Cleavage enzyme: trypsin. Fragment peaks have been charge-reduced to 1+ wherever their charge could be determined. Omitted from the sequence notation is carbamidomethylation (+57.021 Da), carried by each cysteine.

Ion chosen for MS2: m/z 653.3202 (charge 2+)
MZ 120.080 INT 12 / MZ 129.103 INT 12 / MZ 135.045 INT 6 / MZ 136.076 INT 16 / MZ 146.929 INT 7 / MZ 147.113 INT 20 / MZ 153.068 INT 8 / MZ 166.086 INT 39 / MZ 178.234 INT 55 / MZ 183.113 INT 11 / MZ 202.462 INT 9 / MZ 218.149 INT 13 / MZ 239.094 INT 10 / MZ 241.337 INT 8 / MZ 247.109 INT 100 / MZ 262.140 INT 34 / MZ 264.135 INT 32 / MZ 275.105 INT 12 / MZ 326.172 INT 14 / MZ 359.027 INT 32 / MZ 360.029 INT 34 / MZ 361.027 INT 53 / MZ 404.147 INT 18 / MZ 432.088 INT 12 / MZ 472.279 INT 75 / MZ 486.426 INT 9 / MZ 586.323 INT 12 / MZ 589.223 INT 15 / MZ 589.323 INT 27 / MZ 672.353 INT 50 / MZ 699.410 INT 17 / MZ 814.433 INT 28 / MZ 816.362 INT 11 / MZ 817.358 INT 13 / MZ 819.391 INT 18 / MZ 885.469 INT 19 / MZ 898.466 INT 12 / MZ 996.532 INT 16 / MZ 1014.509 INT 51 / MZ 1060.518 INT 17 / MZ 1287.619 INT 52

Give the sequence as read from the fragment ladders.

For precursor m/z 653.3202 and charge 2+: neutral mass 1304.626 Da.

y ions, from the C-terminus, starting at water plus a proton (19.018):
y1 147.113: +128.095 = K
y2 262.140: +115.027 = D
y4 472.279: +210.139 = possibly L/I + P
y5 586.323: +114.044 = N
y6 699.410: +113.087 = L/I
y7 814.433: +115.023 = D
y8 885.469: +71.036 = A
y9 1014.509: +129.040 = E
The gap from the last y ion to the whole peptide (MH+) is 291.12, which corresponds to possibly Q + Y

Combined: <gap 291.12>EADLN<gap 210.139>DK. These steps give only the mass of each gap. Read L as L or I.

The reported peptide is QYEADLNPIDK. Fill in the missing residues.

QY accounts for the 291.12 gap (calc. 291.122).
PI accounts for the 210.139 gap (calc. 210.137).
The whole peptide comes to 1304.625 Da, against 1304.626 measured.

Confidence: 0.99
Assignments: 129.103 = y(1)-18 | 136.076 = immonium Y | 147.113 = y(1) | 262.140 = y(2) | 264.135 = a(2) | 275.105 = b(2)-17 | 326.172 = internal-PID | 404.147 = b(3)-17 | 472.279 = y(4) | 586.323 = y(5) | 589.223 = b(5)-18 | 699.410 = y(6) | 814.433 = y(7) | 816.362 = b(7)-18 | 885.469 = y(8) | 1014.509 = y(9)